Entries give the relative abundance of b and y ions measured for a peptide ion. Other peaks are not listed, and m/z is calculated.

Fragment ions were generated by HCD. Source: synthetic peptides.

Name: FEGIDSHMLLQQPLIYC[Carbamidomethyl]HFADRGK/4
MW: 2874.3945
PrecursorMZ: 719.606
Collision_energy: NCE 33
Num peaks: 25
147.11 292 y1
159.09 128 y4³⁺
277.12 652 b2
334.14 133 b3
360.24 203 y3
393.67 98 b7²⁺
546.30 164 y5
577.26 256 y9²⁺
633.81 180 y10²⁺
690.35 178 y11²⁺
693.37 263 y6
738.87 999 y12²⁺
772.06 102 y19³⁺
810.40 105 y20³⁺
830.43 219 y7
866.93 123 y14²⁺
867.10 389 y22³⁺
923.48 198 y15²⁺
980.02 142 y16²⁺
990.46 280 y8
1030.47 172 b9
1143.55 133 b10
1153.52 389 y9
1266.60 136 y10
1476.74 233 y12

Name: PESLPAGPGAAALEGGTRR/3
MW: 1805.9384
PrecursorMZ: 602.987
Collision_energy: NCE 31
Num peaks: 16
175.12 18 y1
227.10 37 b2
273.66 2 y5²⁺
314.13 272 b3
427.22 75 b4
465.76 3 y9²⁺
524.27 5 b5
546.31 12 y5
578.32 30 y12²⁺
595.31 3 b6
606.83 59 y13²⁺
642.34 51 y14²⁺
652.33 3 b7
675.35 7 y6
690.87 999 y15²⁺
747.41 80 y16²⁺

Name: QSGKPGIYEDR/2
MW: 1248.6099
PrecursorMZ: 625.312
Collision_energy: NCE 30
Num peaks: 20
175.12 121 y1
216.10 64 b2
273.12 21 b3
290.15 82 y2
348.17 6 y5²⁺
401.21 21 b4
419.19 16 y3
425.21 49 y7²⁺
489.26 22 y8²⁺
517.77 26 y9²⁺
538.26 6 b10²⁺
561.28 56 y10²⁺
582.25 68 y4
695.34 17 y5
752.36 67 y6
849.41 999 y7
977.51 20 y8
1034.53 84 y9
1075.51 13 b10
1121.56 17 y10

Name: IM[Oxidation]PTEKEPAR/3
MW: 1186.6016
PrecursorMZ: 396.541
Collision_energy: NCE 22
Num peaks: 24
172.11 19 y3²⁺
175.12 24 y1
236.63 2 y4²⁺
246.16 6 y2
261.13 134 b2
300.68 16 y5²⁺
343.21 150 y3
358.69 3 b6²⁺
365.20 6 y6²⁺
415.72 31 y7²⁺
423.21 27 b7²⁺
459.23 4 b4
464.25 999 y8²⁺
471.73 1 b8²⁺
472.25 56 y4
507.25 2 b9²⁺
537.77 218 y9²⁺
588.27 11 b5
600.35 20 y5
716.36 3 b6
729.39 21 y6
830.44 12 y7
845.41 2 b7
927.49 1 y8

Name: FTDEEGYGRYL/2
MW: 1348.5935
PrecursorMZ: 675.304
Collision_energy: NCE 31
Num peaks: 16
132.10 17 y1
249.12 259 b2
295.17 45 y2
364.15 127 b3
451.27 26 y3
493.19 65 b4
508.29 329 y4
528.23 13 b9²⁺
622.24 16 b5
671.35 193 y5
728.37 999 y6
857.42 578 y7
986.46 411 y8
1055.44 32 b9
1101.48 824 y9
1202.53 212 y10

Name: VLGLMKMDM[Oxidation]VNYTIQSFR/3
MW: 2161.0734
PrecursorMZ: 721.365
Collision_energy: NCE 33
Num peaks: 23
175.12 405 y1
213.16 517 b2
270.18 359 b3
322.19 106 y2
383.27 65 b4
409.22 284 y3
514.31 51 b5
518.26 47 b9²⁺
537.28 631 y4
650.36 519 y5
751.41 999 y6
824.89 132 y13²⁺
888.47 142 b8
890.41 362 y14²⁺
914.47 592 y7
975.47 251 y16²⁺
1028.52 652 y8
1035.50 217 b9
1127.58 182 y9
1248.61 76 b11
1274.62 52 y10
1389.65 72 y11
1520.69 134 y12

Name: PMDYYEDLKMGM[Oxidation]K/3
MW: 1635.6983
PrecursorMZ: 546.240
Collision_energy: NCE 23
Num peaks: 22
147.11 47 y1
229.10 193 b2
305.66 45 y5²⁺
344.13 88 b3
351.17 22 y3
362.20 651 y6²⁺
419.71 98 y7²⁺
482.21 168 y4
484.23 20 y8²⁺
507.19 58 b4
565.76 96 y9²⁺
610.31 80 y5
647.30 174 y10²⁺
670.25 66 b5
704.81 999 y11²⁺
723.39 44 y6
770.33 648 y12²⁺
799.30 47 b6
838.42 54 y7
914.32 319 b7
967.46 21 y8
1027.41 24 b8

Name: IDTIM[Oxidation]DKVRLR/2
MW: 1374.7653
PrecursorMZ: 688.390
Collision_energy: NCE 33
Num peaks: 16
175.12 605 y1
229.12 324 b2
288.20 169 y2
330.17 378 b3
336.24 999 y5²⁺
393.75 79 y6²⁺
444.30 56 y3
523.81 64 y8²⁺
574.33 979 y9²⁺
631.85 111 y10²⁺
671.47 430 y5
705.31 44 b6
786.49 130 y6
933.53 39 y7
1088.58 44 b9
1201.66 56 b10

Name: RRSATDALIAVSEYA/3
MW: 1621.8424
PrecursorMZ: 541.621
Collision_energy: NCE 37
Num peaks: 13
253.12 237 y2
344.18 269 b6²⁺
379.70 86 b7²⁺
400.24 43 b3
436.24 398 b8²⁺
492.78 590 b9²⁺
528.30 999 b10²⁺
577.84 245 b11²⁺
621.35 291 b12²⁺
685.87 563 b13²⁺
687.35 58 b6
871.47 112 b8
984.56 46 b9

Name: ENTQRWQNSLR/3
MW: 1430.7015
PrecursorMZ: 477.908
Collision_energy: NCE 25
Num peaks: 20
175.12 72 y1
188.12 4 y3²⁺
244.09 70 b2
245.14 17 y4²⁺
288.20 66 y2
309.17 17 y5²⁺
345.14 15 b3
375.24 214 y3
402.21 25 y6²⁺
473.20 4 b4
480.26 939 y7²⁺
489.28 750 y4
544.29 571 y8²⁺
594.82 999 y9²⁺
617.34 215 y5
629.30 11 b5
629.30 11 b10²⁺
651.84 206 y10²⁺
803.42 118 y6
815.38 15 b6

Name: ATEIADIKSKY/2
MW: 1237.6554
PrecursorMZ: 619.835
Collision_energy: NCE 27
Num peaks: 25
173.09 278 b2
182.08 119 y1
302.13 527 b3
310.18 70 y2
377.21 12 y6²⁺
397.21 200 y3
412.73 34 y7²⁺
415.22 207 b4
469.27 107 y8²⁺
486.26 72 b5
525.30 292 y4
529.30 97 b10²⁺
533.79 345 y9²⁺
584.32 248 y10²⁺
601.28 117 b6
638.39 252 y5
714.37 61 b7
753.41 386 y6
824.45 999 y7
842.46 13 b8
929.49 60 b9
937.54 449 y8
1057.59 53 b10
1066.58 317 y9
1167.63 14 y10